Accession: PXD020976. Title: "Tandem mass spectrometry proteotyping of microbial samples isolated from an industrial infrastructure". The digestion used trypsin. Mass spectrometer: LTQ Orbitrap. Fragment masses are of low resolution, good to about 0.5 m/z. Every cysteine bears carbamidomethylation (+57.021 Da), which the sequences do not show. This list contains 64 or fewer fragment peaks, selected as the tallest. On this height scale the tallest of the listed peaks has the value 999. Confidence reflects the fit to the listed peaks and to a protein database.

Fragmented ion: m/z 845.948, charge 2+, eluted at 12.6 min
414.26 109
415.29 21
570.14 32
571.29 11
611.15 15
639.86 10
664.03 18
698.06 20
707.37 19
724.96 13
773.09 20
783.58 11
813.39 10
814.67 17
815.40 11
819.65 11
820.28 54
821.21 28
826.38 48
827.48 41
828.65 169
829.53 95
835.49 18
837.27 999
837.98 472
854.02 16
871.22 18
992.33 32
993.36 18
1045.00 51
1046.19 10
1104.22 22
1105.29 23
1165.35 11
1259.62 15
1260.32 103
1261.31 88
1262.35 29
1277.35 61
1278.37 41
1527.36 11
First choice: QNGLNTAGDIHGVPVAK
Confidence: almost certain, 99%
Formula: C72H119N23O24 | Bond coverage: 4 of 16 | Measured neutral mass: 1689.881 Da | Residues whose order the peaks leave open: Q1-A7, G8-D9, I10-H11, G12-V13, P14-K17
Fragment annotation: y4 414.26; y4 M+1 415.29; y6 570.14; y6 M+1 571.29; y8 820.28; y8 M+1 821.21; b9 871.22; y10 992.33; y10 M+1 993.36; b11-NH3 1104.22; b13-NH3 1260.32; b13-NH3 M+1 1261.31; b13 1277.35